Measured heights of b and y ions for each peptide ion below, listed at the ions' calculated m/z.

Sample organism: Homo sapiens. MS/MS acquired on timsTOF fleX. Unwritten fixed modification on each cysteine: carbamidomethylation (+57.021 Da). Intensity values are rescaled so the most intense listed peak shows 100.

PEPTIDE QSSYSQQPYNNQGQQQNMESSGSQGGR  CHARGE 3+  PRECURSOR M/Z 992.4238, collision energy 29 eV
[289.162,44] = y3
[417.220,8] = y4
[466.193,35] = b4
[561.274,65] = y6
[648.306,45] = y7
[681.284,87] = b6
[683.294,35] = y13^2+
[809.342,29] = b7
[839.864,39] = y16^2+
[864.381,42] = y9
[953.906,26] = y18^2+
[995.421,42] = y10
[1083.964,41] = y20^2+
[1147.994,69] = y21^2+
[1183.501,100] = b10
[1212.023,40] = y22^2+
[1237.523,33] = y12
[1255.539,48] = y23^2+
[1610.683,32] = b14

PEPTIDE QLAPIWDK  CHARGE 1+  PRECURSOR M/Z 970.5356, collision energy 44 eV
[448.219,29] = y3
[523.324,97] = b5
[658.356,100] = y5
[709.403,63] = b6
[729.393,75] = y6
[824.430,56] = b7

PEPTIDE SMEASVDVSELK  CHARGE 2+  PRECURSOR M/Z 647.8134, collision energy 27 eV
[219.080,74] = b2
[348.122,98] = b3
[419.159,96] = b4
[476.271,73] = y4
[506.192,51] = b5
[575.340,76] = y5
[605.260,93] = b6
[690.367,100] = y6
[789.435,57] = y7
[876.467,58] = y8
[947.504,96] = y9
[1035.430,55] = b10
[1076.547,84] = y10

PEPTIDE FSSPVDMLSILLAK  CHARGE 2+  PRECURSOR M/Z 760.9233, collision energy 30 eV
[444.318,58] = y4
[644.434,91] = y6
[888.559,32] = y8
[964.444,100] = b9
[1102.654,88] = y10

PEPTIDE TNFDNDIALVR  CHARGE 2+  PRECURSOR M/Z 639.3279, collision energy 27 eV
[363.166,51] = b3
[387.271,39] = y3
[458.309,100] = y4
[478.193,79] = b4
[571.393,42] = y5
[686.420,49] = y6
[707.263,97] = b6
[800.462,38] = y7
[891.384,36] = b8
[915.489,96] = y8
[1062.558,23] = y9

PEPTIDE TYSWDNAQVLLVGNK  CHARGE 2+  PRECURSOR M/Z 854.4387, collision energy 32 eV
[318.177,100] = y3
[530.330,59] = y5
[643.414,80] = y6
[653.257,49] = b5
[767.299,14] = b6
[838.337,68] = b7
[870.541,80] = y8
[941.578,51] = y9
[966.395,44] = b8
[1170.648,43] = y11
[1356.727,85] = y12
[1390.700,26] = b12

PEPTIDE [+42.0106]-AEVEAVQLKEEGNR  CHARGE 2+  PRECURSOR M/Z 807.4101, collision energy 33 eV
[342.166,86] = b3
[346.183,72] = y3
[471.209,100] = b4
[475.226,74] = y4
[542.246,48] = b5
[604.269,82] = y5
[641.314,44] = b6
[732.363,44] = y6
[769.373,44] = b7
[845.448,52] = y7
[973.506,84] = y8
[1072.575,47] = y9
[1139.594,9] = b10
[1143.612,32] = y10
[1272.654,61] = y11

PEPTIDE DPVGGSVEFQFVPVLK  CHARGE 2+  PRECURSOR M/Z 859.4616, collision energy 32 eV
[312.155,76] = b3
[359.265,35] = y3
[369.177,31] = b4
[456.318,100] = y4
[513.230,68] = b6
[555.386,54] = y5
[612.299,8] = b7
[741.341,8] = b8
[830.513,47] = y7
[888.410,28] = b9
[977.582,10] = y8
[1016.468,37] = b10
[1106.625,8] = y9
[1163.537,77] = b11
[1262.605,24] = b12
[1349.746,10] = y12
[1406.768,51] = y13

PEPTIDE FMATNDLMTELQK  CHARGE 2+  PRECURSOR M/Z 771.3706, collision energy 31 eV
[275.171,40] = y2
[279.116,67] = b2
[350.153,33] = b3
[388.255,26] = y3
[451.201,62] = b4
[517.298,45] = y4
[565.244,60] = b5
[618.346,100] = y5
[680.271,21] = b6
[749.386,50] = y6
[793.355,50] = b7
[862.470,79] = y7
[924.395,19] = b8
[977.497,17] = y8
[1025.443,36] = b9
[1091.540,31] = y9
[1154.486,25] = b10
[1192.588,30] = y10
[1263.625,27] = y11
[1267.570,31] = b11
[1394.665,30] = y12
[1395.628,25] = b12

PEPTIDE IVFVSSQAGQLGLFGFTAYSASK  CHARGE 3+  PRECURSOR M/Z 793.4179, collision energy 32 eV
[360.228,100] = b3
[392.214,87] = y4
[555.277,39] = y5
[624.817,97] = y12^2+
[626.314,54] = y6
[681.359,71] = y13^2+
[727.362,9] = y7
[809.417,49] = y16^2+
[832.456,25] = b8
[874.430,78] = y8
[889.478,26] = b9
[931.452,49] = y9
[960.479,98] = y19^2+
[1017.536,48] = b10
[1078.520,37] = y10
[1083.547,58] = y21^2+
[1187.642,46] = b12
[1248.626,91] = y12
[1300.726,10] = b13
[1361.710,52] = y13

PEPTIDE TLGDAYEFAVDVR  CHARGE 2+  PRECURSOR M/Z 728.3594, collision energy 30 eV
[272.160,87] = b3
[274.187,71] = y2
[387.187,71] = b4
[458.225,57] = b5
[488.283,44] = y4
[559.320,42] = y5
[621.288,34] = b6
[706.388,50] = y6
[750.330,8] = b7
[835.431,100] = y7
[897.399,66] = b8
[968.436,40] = b9
[998.494,42] = y8
[1067.504,46] = b10
[1069.531,42] = y9
[1182.531,34] = b11
[1184.558,43] = y10
[1241.580,23] = y11